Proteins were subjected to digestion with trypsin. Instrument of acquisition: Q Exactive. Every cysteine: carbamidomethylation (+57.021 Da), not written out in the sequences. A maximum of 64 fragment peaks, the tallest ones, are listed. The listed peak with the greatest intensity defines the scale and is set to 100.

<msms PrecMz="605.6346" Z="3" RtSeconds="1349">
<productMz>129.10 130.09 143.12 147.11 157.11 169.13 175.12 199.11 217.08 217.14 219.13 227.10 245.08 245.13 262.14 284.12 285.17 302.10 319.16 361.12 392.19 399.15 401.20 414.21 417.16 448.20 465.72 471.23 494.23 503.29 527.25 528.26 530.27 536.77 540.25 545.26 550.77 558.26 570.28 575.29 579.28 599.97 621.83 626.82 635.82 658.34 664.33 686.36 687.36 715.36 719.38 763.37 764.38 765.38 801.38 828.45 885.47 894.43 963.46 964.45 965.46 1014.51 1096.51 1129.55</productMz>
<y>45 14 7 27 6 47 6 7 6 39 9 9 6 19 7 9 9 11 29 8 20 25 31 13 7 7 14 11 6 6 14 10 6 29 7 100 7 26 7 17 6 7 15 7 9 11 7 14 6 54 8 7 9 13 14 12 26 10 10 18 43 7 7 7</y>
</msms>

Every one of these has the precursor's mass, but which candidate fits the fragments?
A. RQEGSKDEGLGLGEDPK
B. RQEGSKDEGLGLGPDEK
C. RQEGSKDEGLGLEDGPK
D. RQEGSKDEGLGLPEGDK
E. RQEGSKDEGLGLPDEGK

D: RQEGSKDEGLGLPEGDK. Count the b and y ions that match: 21 for A, 21 for B, 20 for C, 23 for D and 21 for E.

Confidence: firm
Fragment annotation:
129.10	y1-18
130.09	y1-17
147.11	y1
199.11	internal-PE-28
217.08	internal-DE-28
227.10	internal-PE
245.08	internal-DE
262.14	y2
284.12	internal-PEG
285.17	b2
302.10	internal-DEG
319.16	y3
392.19	b7-18^2
399.15	internal-PEGD
401.20	b7^2
414.21	b3
448.20	y4
465.72	b8^2
471.23	b4
494.23	b9^2
527.25	y5-18
530.27	a5
540.25	b5-18
545.26	y5
550.77	b10^2
558.26	b5
570.28	b11-18^2
579.28	b11^2
599.97	precursor-17^3
626.82	b12-18^2
635.82	b12^2
658.34	y6
686.36	b6
715.36	y7
801.38	b7
828.45	y8
885.47	y9
1014.51	y10
1129.55	y11